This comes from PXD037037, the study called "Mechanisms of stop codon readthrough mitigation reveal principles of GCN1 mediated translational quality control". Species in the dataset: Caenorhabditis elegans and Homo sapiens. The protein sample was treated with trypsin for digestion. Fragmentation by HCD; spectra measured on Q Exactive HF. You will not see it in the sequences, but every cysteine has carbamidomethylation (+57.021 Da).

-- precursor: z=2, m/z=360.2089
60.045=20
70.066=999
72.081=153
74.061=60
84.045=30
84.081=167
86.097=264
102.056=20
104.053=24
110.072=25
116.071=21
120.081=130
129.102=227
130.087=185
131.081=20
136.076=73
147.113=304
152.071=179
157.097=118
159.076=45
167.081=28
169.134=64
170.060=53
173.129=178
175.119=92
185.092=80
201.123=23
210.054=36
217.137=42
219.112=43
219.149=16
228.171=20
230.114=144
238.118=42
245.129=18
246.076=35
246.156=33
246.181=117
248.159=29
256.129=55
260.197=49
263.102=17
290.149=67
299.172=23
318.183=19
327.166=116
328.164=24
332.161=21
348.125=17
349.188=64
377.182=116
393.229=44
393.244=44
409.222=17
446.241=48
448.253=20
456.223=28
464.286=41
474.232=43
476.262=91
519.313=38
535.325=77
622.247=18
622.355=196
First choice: PSAAFVK 99%
Chemical formula: C34H54N8O9
Bond coverage: 6 of 6
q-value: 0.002
Protein: Disease resistance R13L4/SHOC-2-like LRR domain-containing protein (CELE_F56A8.3, Q95ZS5)
Protein's organism: Caenorhabditis elegans
Order not shown by the fragments: none
Annotation: immonium S at 60.045, immonium P at 70.066, immonium V at 72.081, immonium K-NH3 at 84.081, immonium F at 120.081, y1-H2O at 129.102, y1-NH3 at 130.087, internal-SA-CO at 131.081, y1 at 147.113, a2 at 157.097, internal-SA at 159.076, b2-H2O at 167.081, b2 at 185.092, internal-AF at 219.112, y2-H2O at 228.171, internal-SAA at 230.114, b3-H2O at 238.118, y2 at 246.181, b3 at 256.129, internal-AAF at 290.149, a4 at 299.172, internal-AFV at 318.183, b4 at 327.166, internal-SAAF at 377.182, a5 at 446.241, b5-H2O at 456.223, y4 at 464.286, b5 at 474.232, y5 at 535.325, y6 at 622.355